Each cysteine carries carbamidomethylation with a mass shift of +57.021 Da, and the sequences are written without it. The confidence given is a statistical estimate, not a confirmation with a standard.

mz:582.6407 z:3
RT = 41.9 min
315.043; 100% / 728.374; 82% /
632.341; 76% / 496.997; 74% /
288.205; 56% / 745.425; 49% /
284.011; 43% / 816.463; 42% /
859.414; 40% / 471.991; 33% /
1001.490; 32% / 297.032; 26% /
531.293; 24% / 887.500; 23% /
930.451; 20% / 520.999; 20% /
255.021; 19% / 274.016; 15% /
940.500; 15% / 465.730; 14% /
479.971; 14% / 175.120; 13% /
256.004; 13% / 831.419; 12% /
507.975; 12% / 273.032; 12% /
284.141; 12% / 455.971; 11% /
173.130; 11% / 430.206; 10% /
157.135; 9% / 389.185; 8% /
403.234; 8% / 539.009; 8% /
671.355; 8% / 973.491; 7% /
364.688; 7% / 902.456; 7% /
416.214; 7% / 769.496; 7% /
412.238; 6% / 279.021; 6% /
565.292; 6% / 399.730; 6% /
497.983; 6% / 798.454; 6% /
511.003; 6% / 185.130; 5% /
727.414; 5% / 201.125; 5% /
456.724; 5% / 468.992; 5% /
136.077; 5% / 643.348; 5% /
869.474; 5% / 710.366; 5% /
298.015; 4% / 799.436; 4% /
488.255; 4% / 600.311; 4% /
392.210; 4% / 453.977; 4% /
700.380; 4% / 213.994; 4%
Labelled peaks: 728.374 is b8, 632.341 is y5, 288.205 is y2, 745.425 is y6, 816.463 is y7, 859.414 is b9, 1001.490 is b11, 531.293 is y4, 887.500 is y8, 930.451 is b10, 465.730 is b10 2+, 175.120 is y1, 831.419 is a9, 430.206 is b9 2+, 157.135 is internal-AL-CO, 403.234 is y3, 671.355 is b7, 973.491 is a11, 364.688 is b8 2+, 902.456 is a10, 565.292 is y11-NH3 2+, 399.730 is y7-H2O 2+, 798.454 is y7-H2O, 185.130 is internal-AL, 727.414 is y6-H2O, 456.724 is b10-H2O 2+, 710.366 is b8-H2O, 799.436 is y7-NH3, 600.311 is b6, 700.380 is a8
Proposed sequence: ERVAGSAGMAALTQDIR
Confidence: near certain, 99%
Alternative assignments: nothing close
PTMs: none; Calculated monoisotopic mass: 1744.8890 Da; Error: +6.4 ppm; Explained intensity: 53%; Backbone bonds with an ion: 11 of 16; Observed mass: 1744.900 Da; Residues the ladder does not order: E1-S6

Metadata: Sample from Homo sapiens. The sample was digested using trypsin. The technique used to fragment the peptides was HCD.